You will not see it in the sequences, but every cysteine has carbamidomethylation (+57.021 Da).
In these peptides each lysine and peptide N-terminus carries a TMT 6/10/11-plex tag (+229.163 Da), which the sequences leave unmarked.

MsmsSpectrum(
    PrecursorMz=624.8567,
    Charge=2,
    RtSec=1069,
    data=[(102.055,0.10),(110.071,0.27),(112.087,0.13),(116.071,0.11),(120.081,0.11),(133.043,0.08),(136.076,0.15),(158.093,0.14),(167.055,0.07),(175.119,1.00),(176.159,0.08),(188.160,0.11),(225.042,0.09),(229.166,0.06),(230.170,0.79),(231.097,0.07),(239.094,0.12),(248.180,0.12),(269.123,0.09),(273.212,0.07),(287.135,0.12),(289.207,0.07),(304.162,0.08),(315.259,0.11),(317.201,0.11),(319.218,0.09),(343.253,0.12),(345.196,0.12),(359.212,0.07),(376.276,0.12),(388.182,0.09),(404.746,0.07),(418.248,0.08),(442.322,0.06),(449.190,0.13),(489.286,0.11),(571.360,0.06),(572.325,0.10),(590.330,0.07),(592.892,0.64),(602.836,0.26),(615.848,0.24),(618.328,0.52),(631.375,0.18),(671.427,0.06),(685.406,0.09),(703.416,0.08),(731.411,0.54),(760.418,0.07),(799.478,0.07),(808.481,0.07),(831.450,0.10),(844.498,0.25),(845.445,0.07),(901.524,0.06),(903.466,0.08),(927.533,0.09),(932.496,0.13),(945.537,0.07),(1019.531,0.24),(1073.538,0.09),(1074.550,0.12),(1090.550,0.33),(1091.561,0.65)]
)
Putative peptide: STAELLTER (confidence 90%)
Modifications: only the fixed ones | Calculated monoisotopic mass: 1247.6924 Da | Precursor mass error: +5.1 ppm | Share of listed intensity explained: 49% | Organism: Gallus gallus
Peak annotations: 175.119 y_1; 230.170 cleaved tag; 731.411 b_5; 618.328 b_4; 844.498 b_6; 615.848 prec-H2O 2+; 631.375 y_5; 158.093 y_1-NH3; 112.087 immonium R-NH3; 932.496 y_8; 287.135 y_2-NH3; 317.201 b_1; 489.286 b_3; 831.450 y_7; 102.055 immonium E; 927.533 b_7-H2O; 388.182 y_3-NH3; 304.162 y_2; 418.248 b_2; 703.416 a_5; 289.207 a_1; 590.330 a_4; 760.418 y_6; 945.537 b_7

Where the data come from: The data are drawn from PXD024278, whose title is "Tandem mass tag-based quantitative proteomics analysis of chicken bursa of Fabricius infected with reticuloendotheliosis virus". The material is from Gallus gallus. The sample: strain: specific-pathogen-free chicken; material: bursa of Fabricius; fraction: 5. For digestion, trypsin was used. Setup: Q Exactive Plus, HCD.